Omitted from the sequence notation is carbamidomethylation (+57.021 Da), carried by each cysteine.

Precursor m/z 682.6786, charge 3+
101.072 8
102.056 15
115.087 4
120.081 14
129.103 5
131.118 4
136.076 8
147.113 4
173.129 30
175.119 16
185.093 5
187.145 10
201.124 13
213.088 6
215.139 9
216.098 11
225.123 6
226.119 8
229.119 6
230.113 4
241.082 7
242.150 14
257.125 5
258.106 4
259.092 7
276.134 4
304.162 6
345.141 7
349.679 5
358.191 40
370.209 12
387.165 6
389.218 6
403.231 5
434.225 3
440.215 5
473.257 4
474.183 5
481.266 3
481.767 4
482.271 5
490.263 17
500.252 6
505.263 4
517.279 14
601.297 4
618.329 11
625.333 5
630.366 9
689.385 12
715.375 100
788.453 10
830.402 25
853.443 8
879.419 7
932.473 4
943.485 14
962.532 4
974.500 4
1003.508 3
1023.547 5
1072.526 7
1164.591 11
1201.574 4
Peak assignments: 101.072 (Q immonium), 102.056 (E immonium), 120.081 (F immonium), 173.129 (int LS-CO), 175.119 (y1+), 185.093 (int DP-CO), 201.124 (int LS), 213.088 (int DP), 216.098 (int SQ), 225.123 (b2-NH3+), 226.119 (int PQ), 229.119 (int LD), 241.082 (int EE-H2O), 242.150 (b2+), 257.125 (int QQ), 259.092 (int EE), 276.134 (int QF), 304.162 (y2+), 345.141 (int SQE), 349.679 (y6-NH3++), 358.191 (y6++), 370.209 (b3+), 389.218 (int QFL), 403.231 (y3+), 474.183 (int SQEE), 490.263 (y4+), 500.252 (b4-NH3+), 517.279 (b4+), 630.366 (b5+), 715.375 (y6+), 830.402 (y7+), 943.485 (y8+), 974.500 (b8+), 1072.526 (y9+), 1201.574 (y10+)
Proposed peptide: IQQFLSQEELDPQSVER
Probability correct: 0.99
PTMs: none
Formula: C88H140N24O32
Mass error: +3.6 ppm
Matched intensity: 73%
Cleavages seen: 13 of 16
Precursor neutral mass: 2045.014 Da
Residues the ladder does not order: I1-Q2, S6-Q7, P12-Q13

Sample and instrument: Sample origin: Homo sapiens. Sample conditions: material: colorectal tissue, microdissected cells (FFPE); clinical group: adenoma. Enzyme used for proteolysis: trypsin. Fragment ions were generated by HCD.